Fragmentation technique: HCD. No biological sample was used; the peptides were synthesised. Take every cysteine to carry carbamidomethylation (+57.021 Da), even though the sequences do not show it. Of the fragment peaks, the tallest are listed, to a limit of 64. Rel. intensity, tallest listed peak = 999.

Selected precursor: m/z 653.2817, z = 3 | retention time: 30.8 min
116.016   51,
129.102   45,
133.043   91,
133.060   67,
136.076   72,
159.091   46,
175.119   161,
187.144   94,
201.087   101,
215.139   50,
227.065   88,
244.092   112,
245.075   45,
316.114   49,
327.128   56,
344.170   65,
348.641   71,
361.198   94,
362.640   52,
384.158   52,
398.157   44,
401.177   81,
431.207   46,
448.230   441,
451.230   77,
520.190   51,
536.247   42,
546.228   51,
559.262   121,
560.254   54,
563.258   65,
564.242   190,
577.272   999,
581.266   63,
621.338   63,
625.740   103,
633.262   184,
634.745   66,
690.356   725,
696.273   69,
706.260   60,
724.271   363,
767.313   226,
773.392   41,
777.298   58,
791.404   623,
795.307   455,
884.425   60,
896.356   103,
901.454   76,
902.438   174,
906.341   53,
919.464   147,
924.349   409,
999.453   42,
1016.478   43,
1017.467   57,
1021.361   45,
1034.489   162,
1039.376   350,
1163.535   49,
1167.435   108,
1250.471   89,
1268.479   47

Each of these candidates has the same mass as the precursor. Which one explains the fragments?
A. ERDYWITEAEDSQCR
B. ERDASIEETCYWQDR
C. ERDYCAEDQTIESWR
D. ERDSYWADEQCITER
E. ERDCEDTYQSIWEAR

C (ERDYCAEDQTIESWR). Match counts for b and y ions: 3 for A, 2 for B, 21 for C, 2 for D and 3 for E.

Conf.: 0.99
Peak annotations:
Imm-C(cam): 133.043
Imm-Y: 136.076
Imm-W: 159.091
y1: 175.119
internal-TI-28: 187.144
internal-AE: 201.087
internal-TI: 215.139
internal-ED-18: 227.065
internal-DQ: 244.092
internal-ED: 245.075
internal-AED: 316.114
y2-17: 344.170
y2: 361.198
b5(2+): 362.640
b6(2+): 398.157
b3: 401.177
y3-17: 431.207
y3: 448.230
y7-18(2+): 451.230
b8(2+): 520.190
a4: 536.247
b4-18: 546.228
y4-18: 559.262
b4: 564.242
y4: 577.272
b10-18(2+): 625.740
b10(2+): 634.745
y5: 690.356
a5: 696.273
b5-18: 706.260
b5: 724.271
a6: 767.313
y6-18: 773.392
b6-18: 777.298
y6: 791.404
b6: 795.307
a7: 896.356
y7-18: 901.454
y7-17: 902.438
b7-18: 906.341
y7: 919.464
b7: 924.349
y8-18: 1016.478
y8-17: 1017.467
b8-18: 1021.361
y8: 1034.489
b8: 1039.376
y9: 1163.535
b9: 1167.435
b10-18: 1250.471
b10: 1268.479